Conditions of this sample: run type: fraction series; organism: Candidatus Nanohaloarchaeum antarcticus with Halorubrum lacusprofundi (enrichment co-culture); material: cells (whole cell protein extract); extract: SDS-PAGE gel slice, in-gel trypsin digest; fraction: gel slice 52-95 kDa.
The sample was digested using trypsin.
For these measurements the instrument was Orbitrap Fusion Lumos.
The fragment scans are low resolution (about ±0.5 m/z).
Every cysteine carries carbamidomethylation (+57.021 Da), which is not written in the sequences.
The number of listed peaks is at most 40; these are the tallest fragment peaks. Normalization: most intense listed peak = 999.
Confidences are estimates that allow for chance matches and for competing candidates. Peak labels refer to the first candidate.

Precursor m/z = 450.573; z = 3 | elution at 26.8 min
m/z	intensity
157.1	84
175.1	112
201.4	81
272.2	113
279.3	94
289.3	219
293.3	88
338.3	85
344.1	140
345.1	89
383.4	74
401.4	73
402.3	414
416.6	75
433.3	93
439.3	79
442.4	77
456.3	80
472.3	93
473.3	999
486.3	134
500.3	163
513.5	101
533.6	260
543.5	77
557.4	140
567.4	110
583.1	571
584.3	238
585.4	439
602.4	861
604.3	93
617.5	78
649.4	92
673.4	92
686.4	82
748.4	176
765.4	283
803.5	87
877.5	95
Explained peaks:
ion	m/z
y1-H2O	157.1
y1	175.1
y2-NH3	272.2
y2	289.3
y6++	383.4
y3	402.3
b7++	439.3
y4-NH3	456.3
y4	473.3
b4	486.3
b5-H2O	567.4
b5	585.4
y5	602.4
b6	748.4
y6	765.4
b7	877.5
Top candidate: LKDEVYEAINR
How sure: 99%
Modifications: none
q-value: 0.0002
Residues whose order the peaks leave open: L1-E4